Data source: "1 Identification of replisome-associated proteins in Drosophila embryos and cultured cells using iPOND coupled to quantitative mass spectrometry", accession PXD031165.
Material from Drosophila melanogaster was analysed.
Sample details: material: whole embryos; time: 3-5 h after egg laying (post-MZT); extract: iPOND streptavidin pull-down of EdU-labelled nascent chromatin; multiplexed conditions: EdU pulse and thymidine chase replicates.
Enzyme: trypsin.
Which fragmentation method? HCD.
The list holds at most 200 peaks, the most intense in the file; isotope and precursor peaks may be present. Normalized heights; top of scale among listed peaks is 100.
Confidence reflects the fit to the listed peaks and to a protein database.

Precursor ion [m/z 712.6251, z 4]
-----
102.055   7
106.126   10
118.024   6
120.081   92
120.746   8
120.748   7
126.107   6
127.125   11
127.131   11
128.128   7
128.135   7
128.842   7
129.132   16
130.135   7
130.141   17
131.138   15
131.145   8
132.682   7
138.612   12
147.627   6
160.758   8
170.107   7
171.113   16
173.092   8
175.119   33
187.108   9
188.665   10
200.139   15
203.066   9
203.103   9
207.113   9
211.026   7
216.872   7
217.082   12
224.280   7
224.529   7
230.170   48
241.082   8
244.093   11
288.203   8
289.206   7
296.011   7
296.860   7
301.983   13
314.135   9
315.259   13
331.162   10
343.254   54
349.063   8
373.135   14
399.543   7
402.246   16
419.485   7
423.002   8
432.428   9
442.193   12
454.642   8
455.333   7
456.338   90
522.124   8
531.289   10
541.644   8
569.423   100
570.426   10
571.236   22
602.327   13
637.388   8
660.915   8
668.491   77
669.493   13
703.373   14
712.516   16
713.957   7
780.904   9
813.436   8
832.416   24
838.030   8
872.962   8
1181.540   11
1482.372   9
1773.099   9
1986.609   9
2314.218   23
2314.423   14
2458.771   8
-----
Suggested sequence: (tmt)-ILLVPTDQEIESVFSDETAENLR (0.99)
Modifications: a TMT 6/10/11-plex tag on the N-terminus | Elemental formula: C122[13C]4H204N29[15N]O44 | Monoisotopic mass: 2846.4752 Da | Mass error: -1.4 ppm | Matched intensity: 66% | Backbone bonds with an ion: 12 of 22 | Protein: Integrator complex subunit 3 (IntS3, Q7PLS8) | Position in protein: 530-552 | Order taken from the database: P5-V13, F14-D16
Fragment annotation: y1 = 175.119 | y2 = 288.203 | y3 = 402.246 | y4 = 531.289 | y5 = 602.327 | y6 = 703.373 | y7 = 832.416 | y10 = 1181.540 | b1 = 343.254 | b2 = 456.338 | b3 = 569.423 | b4 = 668.491 | a1 = 315.259 | int(TA) = 173.092 | int(SV) = 187.108 | int(SD) = 203.066 | int(TD) = 217.082 | int(DQ) = 244.093 | int(PTD) = 314.135 | int(DQE) = 373.135 | int(PTDQ) = 442.193 | int(PTDQE) = 571.236 | immonium E = 102.055 | immonium F = 120.081 | tag ion = 230.170 | reporter ion = 127.125 | reporter ion = 127.131 | reporter ion = 128.128 | reporter ion = 128.135 | reporter ion = 129.132 | reporter ion = 130.135 | reporter ion = 130.141 | reporter ion = 131.138 | reporter ion = 131.145 | b3 isotope = 570.426 | b4 isotope = 669.493